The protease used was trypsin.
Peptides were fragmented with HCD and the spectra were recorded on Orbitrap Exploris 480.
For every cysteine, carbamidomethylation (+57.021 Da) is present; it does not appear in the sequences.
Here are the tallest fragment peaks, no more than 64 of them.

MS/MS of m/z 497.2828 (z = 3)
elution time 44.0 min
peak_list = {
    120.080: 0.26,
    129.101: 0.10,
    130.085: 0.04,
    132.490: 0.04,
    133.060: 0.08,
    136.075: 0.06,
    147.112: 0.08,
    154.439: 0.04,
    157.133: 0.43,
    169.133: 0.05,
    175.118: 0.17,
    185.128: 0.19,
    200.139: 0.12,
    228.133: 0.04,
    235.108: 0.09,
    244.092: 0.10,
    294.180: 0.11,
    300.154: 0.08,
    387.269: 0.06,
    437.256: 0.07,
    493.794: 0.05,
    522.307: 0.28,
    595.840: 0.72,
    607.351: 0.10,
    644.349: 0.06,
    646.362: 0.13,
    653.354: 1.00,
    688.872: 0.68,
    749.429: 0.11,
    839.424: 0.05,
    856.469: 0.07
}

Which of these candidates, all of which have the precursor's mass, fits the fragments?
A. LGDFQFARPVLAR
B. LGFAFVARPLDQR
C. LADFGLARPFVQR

The peptide is LADFGLARPFVQR (C). Totals of matched b and y ions: 2 for A, 2 for B and 10 for C.

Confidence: secure
Ions assigned: 653.35 (y11^2), 595.84 (y10^2), 688.87 (y12^2), 157.13 (a2), 522.31 (y9^2), 120.08 (immonium F), 185.13 (b2), 175.12 (y1), 646.36 (y5), 200.14 (internal VQ-CO), 300.15 (b3), 856.47 (y7-NH3), 437.26 (y7^2), 644.35 (y11-H2O^2), 493.79 (y8^2), 228.13 (internal VQ)